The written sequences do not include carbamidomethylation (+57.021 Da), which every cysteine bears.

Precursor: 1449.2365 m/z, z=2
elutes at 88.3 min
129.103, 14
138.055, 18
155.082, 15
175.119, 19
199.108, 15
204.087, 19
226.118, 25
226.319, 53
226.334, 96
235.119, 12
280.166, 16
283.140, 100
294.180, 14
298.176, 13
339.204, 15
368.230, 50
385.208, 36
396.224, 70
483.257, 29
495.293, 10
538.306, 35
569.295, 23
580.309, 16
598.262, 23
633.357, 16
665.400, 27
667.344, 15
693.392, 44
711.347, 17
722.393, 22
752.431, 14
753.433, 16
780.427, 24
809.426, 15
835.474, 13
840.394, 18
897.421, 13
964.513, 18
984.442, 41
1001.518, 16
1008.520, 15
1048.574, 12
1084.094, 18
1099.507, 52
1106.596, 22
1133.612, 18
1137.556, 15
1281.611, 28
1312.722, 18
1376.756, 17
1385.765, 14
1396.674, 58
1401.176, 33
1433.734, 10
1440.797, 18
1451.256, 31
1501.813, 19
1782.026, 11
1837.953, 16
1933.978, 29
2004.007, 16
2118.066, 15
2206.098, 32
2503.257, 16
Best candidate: GPQLPTVSPSPPVMIPTVPHAEYIEGSP [good]
Molecular formula: C132H205N31O40S; Measured neutral mass: 2896.458 Da; Residues the ladder does not order: G1-P2, P5-V7, P9-S10, P11-I15, P16-V18, P19-P28
Peak identities:
1099.507 → y10
1396.674 → y13
1933.978 → y18
2118.066 → y20
155.082 → b2
283.140 → b3
396.224 → b4
693.392 → b7
780.427 → b8
964.513 → b10
1501.813 → b15
984.442 → y9-H2O
1281.611 → y12-H2O
368.230 → a4
665.400 → a7
752.431 → a8
280.166 → internal PTV-H2O
294.180 → internal PPV
298.176 → internal PTV
339.204 → internal PQL
385.208 → internal PTVS
538.306 → internal PPVMI
569.295 → internal PTVSPS
598.262 → internal PHAEY
711.347 → internal PHAEYI

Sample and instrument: Sample organism: Rattus norvegicus. The study asks how androgen deprivation by orchiectomy changes the visual cortex proteome of male Brown Norway rats. It also tests whether brain-targeted estradiol delivery from DHED prodrug eye drops reverses these changes. The discovery comparison is intact (naive) versus orchiectomized rats, n=5 each; a second set compares orchiectomized rats given DHED or vehicle eye drops for 21 days. Sample conditions: strain: Brown Norway; material: visual cortex; treatment: orchiectomy. The peptides result from digestion with trypsin. Spectrometer: Orbitrap Exploris 480.